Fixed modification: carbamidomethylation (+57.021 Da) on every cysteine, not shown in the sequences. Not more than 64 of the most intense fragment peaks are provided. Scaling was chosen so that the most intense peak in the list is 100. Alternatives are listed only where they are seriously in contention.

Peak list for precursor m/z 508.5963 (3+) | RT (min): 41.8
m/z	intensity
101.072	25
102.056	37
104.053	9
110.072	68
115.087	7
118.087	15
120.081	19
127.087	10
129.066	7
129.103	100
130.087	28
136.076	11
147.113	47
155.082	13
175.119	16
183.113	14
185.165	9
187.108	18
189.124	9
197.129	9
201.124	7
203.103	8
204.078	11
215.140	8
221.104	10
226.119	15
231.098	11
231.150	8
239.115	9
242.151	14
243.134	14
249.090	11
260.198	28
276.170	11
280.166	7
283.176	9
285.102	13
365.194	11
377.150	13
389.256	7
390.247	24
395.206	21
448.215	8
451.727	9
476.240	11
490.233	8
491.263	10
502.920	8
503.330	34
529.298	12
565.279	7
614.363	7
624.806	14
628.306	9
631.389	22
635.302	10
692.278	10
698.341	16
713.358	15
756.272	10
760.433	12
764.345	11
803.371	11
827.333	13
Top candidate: KFTEEEEQLSRK
How sure: 99%
PTMs: none | Molecular formula: C65H106N18O24 | Mass error: +2.8 ppm | Cleavages seen: 8 of 11 | Observed mass: 1522.767 Da
Ions assigned:
  147.113 y1
  390.247 y3
  503.330 y4
  631.389 y5
  760.433 y6
  624.806 y10^2
  698.341 y11^2
  276.170 b2
  635.302 b5
  764.345 b6
  129.103 y1-H2O
  130.087 y1-NH3
  614.363 y5-NH3
  565.279 y9-H2O^2
  502.920 parent-NH3^3
  101.072 immonium Q
  102.056 immonium E
  120.081 immonium F

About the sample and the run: The sample was taken from Homo sapiens. Sample details: material: stimulated saliva; extract: LysC and trypsin digest; method: nano-LC C18 reversed phase, Q Exactive HF, top12 DDA HCD. Precursor fragmentation: HCD.